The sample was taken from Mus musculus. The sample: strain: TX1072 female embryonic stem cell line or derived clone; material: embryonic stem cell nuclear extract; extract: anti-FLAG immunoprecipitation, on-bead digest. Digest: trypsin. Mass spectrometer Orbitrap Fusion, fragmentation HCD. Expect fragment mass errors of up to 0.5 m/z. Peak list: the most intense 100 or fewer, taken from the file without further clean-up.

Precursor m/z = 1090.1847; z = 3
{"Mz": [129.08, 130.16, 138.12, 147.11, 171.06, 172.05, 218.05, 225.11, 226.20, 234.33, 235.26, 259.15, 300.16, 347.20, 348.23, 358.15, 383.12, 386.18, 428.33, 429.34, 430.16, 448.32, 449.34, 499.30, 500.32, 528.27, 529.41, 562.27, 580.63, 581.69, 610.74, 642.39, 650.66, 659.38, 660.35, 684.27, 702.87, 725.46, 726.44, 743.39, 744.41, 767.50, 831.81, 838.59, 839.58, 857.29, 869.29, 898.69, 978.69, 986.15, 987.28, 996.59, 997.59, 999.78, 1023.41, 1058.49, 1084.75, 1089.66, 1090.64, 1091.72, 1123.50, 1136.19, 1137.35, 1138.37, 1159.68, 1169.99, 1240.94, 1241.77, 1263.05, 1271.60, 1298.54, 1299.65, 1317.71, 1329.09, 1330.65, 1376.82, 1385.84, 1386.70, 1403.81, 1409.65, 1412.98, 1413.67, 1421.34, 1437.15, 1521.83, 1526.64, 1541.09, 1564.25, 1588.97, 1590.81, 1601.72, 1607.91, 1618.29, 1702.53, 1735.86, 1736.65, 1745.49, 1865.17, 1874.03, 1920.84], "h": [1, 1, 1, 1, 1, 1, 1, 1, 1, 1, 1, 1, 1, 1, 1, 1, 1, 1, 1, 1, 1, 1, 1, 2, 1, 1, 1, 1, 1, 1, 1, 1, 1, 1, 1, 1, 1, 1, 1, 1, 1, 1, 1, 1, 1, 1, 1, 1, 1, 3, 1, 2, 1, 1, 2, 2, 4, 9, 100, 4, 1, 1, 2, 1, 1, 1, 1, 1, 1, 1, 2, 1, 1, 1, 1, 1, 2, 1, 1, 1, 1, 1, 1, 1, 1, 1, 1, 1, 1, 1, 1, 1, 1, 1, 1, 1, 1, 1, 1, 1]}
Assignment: SDNEETLGRPAQPPN[Deamidated]AGESPHSPGVEDAPIAK
Estimated confidence: 0.60
Other possibilities: SDN[Deamidated]EETLGRPAQPPNAGESPHSPGVEDAPIAK 0.25
From protein: LIM domain and actin-binding protein 1 (Lima1, Q9ERG0)
Fragment ions, taking the likeliest candidate:
129.08 → y1-H2O
147.11 → y1
218.05 → y2
300.16 → b3-NH3
428.33 → y4
499.30 → y5
500.32 → y5 isotope
610.74 → y12(2+)
659.38 → y13(2+)
702.87 → y14(2+)
743.39 → y7
744.41 → y7 isotope
767.50 → y15(2+)
831.81 → y17(2+)
986.15 → y20(2+)
996.59 → y10
997.59 → y10 isotope
1137.35 → b22(2+)
1240.94 → y25(2+)
1298.54 → b12
1299.65 → b12 isotope
1317.71 → y13
1376.82 → b27-H2O(2+)
1385.84 → b27(2+)
1421.34 → b28(2+)
1590.81 → y16
1607.91 → b15
1735.86 → b17
1874.03 → y19